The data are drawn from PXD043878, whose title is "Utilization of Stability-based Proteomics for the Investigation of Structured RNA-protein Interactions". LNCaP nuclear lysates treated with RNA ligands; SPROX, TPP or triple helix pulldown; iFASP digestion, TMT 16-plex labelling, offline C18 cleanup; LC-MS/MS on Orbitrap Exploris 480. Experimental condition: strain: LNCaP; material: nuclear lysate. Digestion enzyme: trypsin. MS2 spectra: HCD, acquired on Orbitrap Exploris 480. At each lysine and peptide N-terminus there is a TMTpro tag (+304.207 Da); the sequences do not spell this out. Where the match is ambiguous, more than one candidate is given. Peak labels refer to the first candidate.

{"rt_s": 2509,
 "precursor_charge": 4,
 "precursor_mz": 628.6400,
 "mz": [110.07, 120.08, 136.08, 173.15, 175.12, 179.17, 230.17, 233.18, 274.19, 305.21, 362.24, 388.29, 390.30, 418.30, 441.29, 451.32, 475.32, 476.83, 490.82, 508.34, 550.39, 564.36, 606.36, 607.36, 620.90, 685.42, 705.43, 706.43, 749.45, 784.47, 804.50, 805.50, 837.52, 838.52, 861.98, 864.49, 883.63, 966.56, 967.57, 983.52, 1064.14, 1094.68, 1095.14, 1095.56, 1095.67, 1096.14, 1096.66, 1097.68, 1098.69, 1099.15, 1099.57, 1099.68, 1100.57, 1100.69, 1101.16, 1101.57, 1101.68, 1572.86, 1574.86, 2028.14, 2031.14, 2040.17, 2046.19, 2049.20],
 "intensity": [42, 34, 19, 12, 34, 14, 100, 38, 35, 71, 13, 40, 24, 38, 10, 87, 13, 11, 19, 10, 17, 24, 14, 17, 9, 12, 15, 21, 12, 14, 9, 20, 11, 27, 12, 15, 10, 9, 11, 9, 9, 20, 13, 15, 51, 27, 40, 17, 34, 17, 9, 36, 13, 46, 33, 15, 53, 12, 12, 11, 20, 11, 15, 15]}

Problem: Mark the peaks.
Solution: 451.32: y1, 883.63: y2, 362.24: b1, 441.29: b3^2, 490.82: b4^2, 564.36: b5^2, 620.90: b6^2, 685.42: b7^2, 749.45: b8^2, 120.08: Imm-F, 305.21: intact tag

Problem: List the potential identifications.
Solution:
  GKSVFLEQMKK	0.99

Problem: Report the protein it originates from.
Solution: eIF5-mimic protein 2 (BZW1, Q7L1Q6), residues 389 to 399.

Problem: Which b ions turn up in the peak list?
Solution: b1, b3, b4, b5, b6, b7 and b8.